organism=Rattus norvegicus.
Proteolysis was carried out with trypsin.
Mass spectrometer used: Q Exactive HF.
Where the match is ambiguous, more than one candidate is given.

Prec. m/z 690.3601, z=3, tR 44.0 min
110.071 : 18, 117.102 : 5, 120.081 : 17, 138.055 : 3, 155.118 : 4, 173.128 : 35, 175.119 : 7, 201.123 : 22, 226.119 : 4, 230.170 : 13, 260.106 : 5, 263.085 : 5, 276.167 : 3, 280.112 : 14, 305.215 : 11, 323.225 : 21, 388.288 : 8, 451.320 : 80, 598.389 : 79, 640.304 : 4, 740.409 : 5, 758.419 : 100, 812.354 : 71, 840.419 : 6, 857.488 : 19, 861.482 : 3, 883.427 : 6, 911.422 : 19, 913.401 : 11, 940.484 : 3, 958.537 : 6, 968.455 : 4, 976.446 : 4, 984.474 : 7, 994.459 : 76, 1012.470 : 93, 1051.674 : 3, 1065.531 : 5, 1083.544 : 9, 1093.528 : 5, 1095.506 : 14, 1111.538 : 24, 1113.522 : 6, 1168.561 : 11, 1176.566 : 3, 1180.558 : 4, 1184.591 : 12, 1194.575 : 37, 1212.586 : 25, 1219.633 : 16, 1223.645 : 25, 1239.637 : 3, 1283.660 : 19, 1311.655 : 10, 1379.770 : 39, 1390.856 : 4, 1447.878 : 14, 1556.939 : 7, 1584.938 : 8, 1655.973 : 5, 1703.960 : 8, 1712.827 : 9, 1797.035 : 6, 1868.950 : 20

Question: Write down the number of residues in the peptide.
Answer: Length: 15 residues.

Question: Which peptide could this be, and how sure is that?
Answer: VTPQREEGDVTVC[Carbamidomethyl]FK[TMTpro]
Certainty: 99%
Runners-up: nothing close

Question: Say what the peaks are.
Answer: F immonium = 120.081; a2 = 173.128; b2 = 201.123; int. PQ = 226.119; int. VC[Carbamidomethyl] = 260.106; tag ion = 305.215; y1 = 451.320; y2 = 598.389; int. PQREE = 640.304; y3-H2O = 740.409; y3 = 758.419; b7 = 840.419; y4 = 857.488; y5 = 958.537; a9 = 984.474; b9-H2O = 994.459; b9 = 1012.470; a10 = 1083.544; b10-H2O = 1093.528; b10 = 1111.538; a11 = 1184.591; b11-H2O = 1194.575; b11 = 1212.586; a12 = 1283.660; b12 = 1311.655; y13 = 1868.950

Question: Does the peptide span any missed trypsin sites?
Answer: Count: 1. Location: after R5.

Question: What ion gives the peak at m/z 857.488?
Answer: At m/z 857.488 the ion is y4, which denotes the last 4 residues (VCFK), charge 1+.